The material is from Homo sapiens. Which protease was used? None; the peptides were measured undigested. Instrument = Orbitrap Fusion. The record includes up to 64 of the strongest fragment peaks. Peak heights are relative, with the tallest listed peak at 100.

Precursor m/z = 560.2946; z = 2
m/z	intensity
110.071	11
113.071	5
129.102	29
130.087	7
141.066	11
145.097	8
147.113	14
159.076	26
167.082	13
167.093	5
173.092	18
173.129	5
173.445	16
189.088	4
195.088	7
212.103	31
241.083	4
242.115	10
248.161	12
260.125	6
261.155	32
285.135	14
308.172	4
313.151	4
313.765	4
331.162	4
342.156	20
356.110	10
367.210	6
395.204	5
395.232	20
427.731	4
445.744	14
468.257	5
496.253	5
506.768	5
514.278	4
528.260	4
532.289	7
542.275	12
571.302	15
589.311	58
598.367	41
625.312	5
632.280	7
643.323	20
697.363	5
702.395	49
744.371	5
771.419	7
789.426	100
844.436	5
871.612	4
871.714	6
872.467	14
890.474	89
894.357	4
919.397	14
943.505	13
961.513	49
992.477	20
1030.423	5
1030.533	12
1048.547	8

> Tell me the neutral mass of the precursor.
1118.575 Da [(m/z − 1.00728) × 2].

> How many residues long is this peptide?
Peptide length = 11 residues.

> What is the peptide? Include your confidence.
ASATSLGHFTK (near certain)

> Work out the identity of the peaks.
Imm-H (110.071), y1-H2O (129.102), y1-NH3 (130.087), b2-H2O (141.066), int(AT-CO) (145.097), y1 (147.113), b2 (159.076), int(GH-CO) (167.093), int(AT) (173.092), int(TS) (189.088), int(GH) (195.088), b3-H2O (212.103), int(SAT-H2O) (242.115), y2 (248.161), int(SAT) (260.125), int(HF) (285.135), int(LGH) (308.172), b4-H2O (313.151), b4 (331.162), int(GHF) (342.156), int(SLGH) (395.204), y3 (395.232), y8++ (445.744), y4-H2O (514.278), y4 (532.289), y5-H2O (571.302), y5 (589.311), y6 (702.395), y7-H2O (771.419), y7 (789.426), y8-H2O (872.467), y8 (890.474), y9-H2O (943.505), y9 (961.513), y10-H2O (1030.533), y10 (1048.547)

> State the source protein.
Serine/threonine-protein kinase WNK1 (WNK1, Q9H4A3), residues 2308 to 2318.